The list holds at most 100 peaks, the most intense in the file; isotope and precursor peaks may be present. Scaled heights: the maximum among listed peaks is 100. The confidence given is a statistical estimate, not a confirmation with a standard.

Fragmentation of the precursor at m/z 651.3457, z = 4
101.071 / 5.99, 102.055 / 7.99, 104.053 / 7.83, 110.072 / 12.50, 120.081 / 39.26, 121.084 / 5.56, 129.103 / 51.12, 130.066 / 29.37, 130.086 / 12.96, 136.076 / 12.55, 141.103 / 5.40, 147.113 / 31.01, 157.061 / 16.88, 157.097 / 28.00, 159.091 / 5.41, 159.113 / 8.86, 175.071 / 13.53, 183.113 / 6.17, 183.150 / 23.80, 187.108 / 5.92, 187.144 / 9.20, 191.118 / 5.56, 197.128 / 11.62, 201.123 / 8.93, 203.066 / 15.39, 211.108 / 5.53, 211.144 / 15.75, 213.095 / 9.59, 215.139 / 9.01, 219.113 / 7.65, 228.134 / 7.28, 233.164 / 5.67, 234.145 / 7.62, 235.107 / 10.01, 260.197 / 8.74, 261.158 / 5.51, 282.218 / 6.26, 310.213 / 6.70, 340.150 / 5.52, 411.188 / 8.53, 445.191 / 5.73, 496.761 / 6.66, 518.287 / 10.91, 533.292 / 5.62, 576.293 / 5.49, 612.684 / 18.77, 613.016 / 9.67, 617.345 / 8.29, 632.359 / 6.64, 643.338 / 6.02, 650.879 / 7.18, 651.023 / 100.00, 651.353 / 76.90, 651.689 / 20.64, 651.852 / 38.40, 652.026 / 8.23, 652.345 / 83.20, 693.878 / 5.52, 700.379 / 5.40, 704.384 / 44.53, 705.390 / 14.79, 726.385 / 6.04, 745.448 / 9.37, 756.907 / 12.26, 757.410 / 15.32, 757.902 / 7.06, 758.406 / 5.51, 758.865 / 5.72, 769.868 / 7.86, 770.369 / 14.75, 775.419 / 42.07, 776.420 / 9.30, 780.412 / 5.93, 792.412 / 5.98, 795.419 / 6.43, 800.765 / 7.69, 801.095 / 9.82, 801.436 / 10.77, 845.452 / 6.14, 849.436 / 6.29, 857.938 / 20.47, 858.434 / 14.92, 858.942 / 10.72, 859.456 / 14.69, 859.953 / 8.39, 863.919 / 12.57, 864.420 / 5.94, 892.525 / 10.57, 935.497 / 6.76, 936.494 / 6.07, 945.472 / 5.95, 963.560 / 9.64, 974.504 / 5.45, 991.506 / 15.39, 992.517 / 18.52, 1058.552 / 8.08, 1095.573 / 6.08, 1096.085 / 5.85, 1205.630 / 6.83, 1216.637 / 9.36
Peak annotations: 147.113 y1 +K, 260.197 y2 +L, 518.287 y4 +EE, 617.345 y5 +V, 704.384 y6 +S, 775.419 y7 +A, 795.419 y14 2+, 1095.573 y19 2+, 800.765 y21 3+ +PI, 203.066 b2 +SD, 700.379 b12 2+, 757.410 b13 2+ +N, 857.938 b15 2+ +SN, 129.103 y1-H2O, 130.086 y1-NH3, 643.338 y12-NH3 2+, 792.412 b14-NH3 2+, 849.436 b15-NH3 2+, 175.071 a2, 445.191 internal SVEE, 102.055 immonium E, 104.053 immonium M, 705.390 y6 isotope, 776.420 y7 isotope, 801.095 y21 3+ isotope, 801.436 y21 3+ 2nd isotope, 858.434 b15 2+ isotope, 858.942 b15 2+ 2nd isotope
Candidate peptides: {"SDPIMLLKDRMVNSNLASVEELK": "99%"}
Mods: none
Calculated mass: 2601.3506 Da
Intensity explained: 30%
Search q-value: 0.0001
Source protein: Pyruvate dehydrogenase E1 component subunit alpha, somatic form, mitochondrial (Pdha1, P35486)
Residues: 314-336
Organism: Mus musculus
Precursor neutral mass: 2601.354 Da

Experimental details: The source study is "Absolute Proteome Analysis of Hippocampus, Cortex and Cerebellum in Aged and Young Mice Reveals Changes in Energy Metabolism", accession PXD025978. Taxon: Mus musculus. Recorded for this sample: strain: C57BL/10J; extract: SDS lysate, MED FASP LysC and trypsin digest. Enzyme: trypsin. Mass spectrometer Q Exactive HF, fragmentation HCD.